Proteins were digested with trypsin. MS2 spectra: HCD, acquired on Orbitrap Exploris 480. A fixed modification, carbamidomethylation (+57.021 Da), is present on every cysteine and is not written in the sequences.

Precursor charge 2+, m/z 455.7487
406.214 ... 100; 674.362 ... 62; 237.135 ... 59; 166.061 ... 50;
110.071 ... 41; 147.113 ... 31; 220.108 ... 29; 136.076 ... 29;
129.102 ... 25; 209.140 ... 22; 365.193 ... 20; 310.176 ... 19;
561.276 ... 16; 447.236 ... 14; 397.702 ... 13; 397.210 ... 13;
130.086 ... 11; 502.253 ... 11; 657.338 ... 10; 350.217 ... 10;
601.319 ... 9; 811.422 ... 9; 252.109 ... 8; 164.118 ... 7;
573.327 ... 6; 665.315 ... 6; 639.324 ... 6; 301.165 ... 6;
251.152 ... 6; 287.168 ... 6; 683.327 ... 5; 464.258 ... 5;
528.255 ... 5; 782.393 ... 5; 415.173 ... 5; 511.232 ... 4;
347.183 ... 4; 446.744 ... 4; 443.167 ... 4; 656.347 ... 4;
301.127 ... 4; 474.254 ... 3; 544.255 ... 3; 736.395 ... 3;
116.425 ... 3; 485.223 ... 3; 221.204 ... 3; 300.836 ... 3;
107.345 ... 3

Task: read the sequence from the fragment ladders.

Neutral mass 909.483 Da (precursor m/z 455.7487, 2+).

y-ion ladder, read starting at the C-terminus, from H2O plus a proton (19.018):
y1 147.113: +128.095 = K
y2 310.176: +163.063 = Y
y3 447.236: +137.060 = H
y4 561.276: +114.040 = N
y5 674.362: +113.086 = L/I
y6 811.422: +137.060 = H
Whole peptide (MH+) minus the last y ion: 99.07 = V

b ions read from the N-terminal end; the starting point is a proton (1.007):
b2 237.135: +236.128 = maybe H + V; order not shown
b3 350.217: +113.082 = L/I
b4 464.258: +114.041 = N
b5 601.319: +137.061 = H
MH+ minus water minus the last b ion: 291.16 = maybe K + Y; order not shown

Matched peptide: VHLNHYK. Calculated mass: 909.482 Da. Caveat: nothing in these steps tells L from I.

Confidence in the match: 99%
Ion assignments:
y(1): 147.113
y(2): 310.176
y(3): 447.236
y(4): 561.276
y(5): 674.362
y(6): 811.422
y(6)²⁺: 406.214
b(2): 237.135
b(3): 350.217
b(4): 464.258
b(5): 601.319
b(5)²⁺: 301.165
y(1)-H2O: 129.102
y(1)-NH3: 130.086
y(4)-NH3: 544.255
y(5)-NH3: 657.338
y(6)-NH3²⁺: 397.702
a(2): 209.140
a(5): 573.327
p-H2O²⁺: 446.744
int HL: 251.152
int NH: 252.109
int HY: 301.127
int HLN: 365.193
int NHY: 415.173
int HLNH: 502.253
int LNHY: 528.255
imm(H): 110.071
imm(Y): 136.076